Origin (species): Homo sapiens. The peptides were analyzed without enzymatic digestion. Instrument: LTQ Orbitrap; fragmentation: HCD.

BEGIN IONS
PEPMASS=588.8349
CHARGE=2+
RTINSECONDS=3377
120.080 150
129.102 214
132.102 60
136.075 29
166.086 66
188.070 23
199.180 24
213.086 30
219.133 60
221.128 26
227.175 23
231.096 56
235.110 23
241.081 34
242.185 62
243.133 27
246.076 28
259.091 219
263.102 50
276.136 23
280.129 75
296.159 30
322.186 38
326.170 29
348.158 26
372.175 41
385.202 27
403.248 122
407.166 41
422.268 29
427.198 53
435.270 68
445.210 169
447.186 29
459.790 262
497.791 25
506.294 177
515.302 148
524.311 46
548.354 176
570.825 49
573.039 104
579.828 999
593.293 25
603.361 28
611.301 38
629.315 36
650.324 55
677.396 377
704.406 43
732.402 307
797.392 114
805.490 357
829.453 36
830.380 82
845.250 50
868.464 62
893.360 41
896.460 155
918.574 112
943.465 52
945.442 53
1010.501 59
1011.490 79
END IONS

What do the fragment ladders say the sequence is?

The neutral mass of the precursor (m/z 588.8349, 2+) is 1175.655 Da.

y-ion ladder, read starting at the C-terminus, from H2O plus a proton (19.018):
y1 166.086: +147.068 = F
y2 322.186: +156.100 = R
y3 435.270: +113.084 = L/I
y4 548.354: +113.084 = L/I
y5 677.396: +129.042 = E
y6 805.490: +128.094 = K
y7 918.574: +113.084 = L/I
MH+ minus the last y ion: 258.09 = maybe E + E

Reading the b ions from the N-terminus, with a proton (1.007) as the start:
b2 259.091: +258.084 = maybe E + E
b3 372.175: +113.084 = L/I
b5 629.315: +257.140 = a gap that fits E + K, or R + T (order open)

These steps get as far as {258.084}LKELLRF, leaving the gaps open. Any L could be I.

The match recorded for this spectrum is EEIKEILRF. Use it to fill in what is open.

- EE: calculated 258.085, observed 258.084
Peptide mass: 1175.655 Da (calculated).

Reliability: 0.99
Peak labels: immonium F (120.08), y1 (166.09), internal IL-CO (199.18), internal IL (227.18), a2 (231.10), b2-H2O (241.08), internal IK (242.19), internal EI (243.13), b2 (259.09), y2 (322.19), b3 (372.18), y6²⁺ (403.25), y3 (435.27), y7²⁺ (459.79), b8²⁺ (506.29), y8-H2O²⁺ (515.30), y8²⁺ (524.31), y4 (548.35), precursor-H2O²⁺ (579.83), b5-H2O (611.30), b5 (629.32), y5 (677.40), y6 (805.49), y7 (918.57)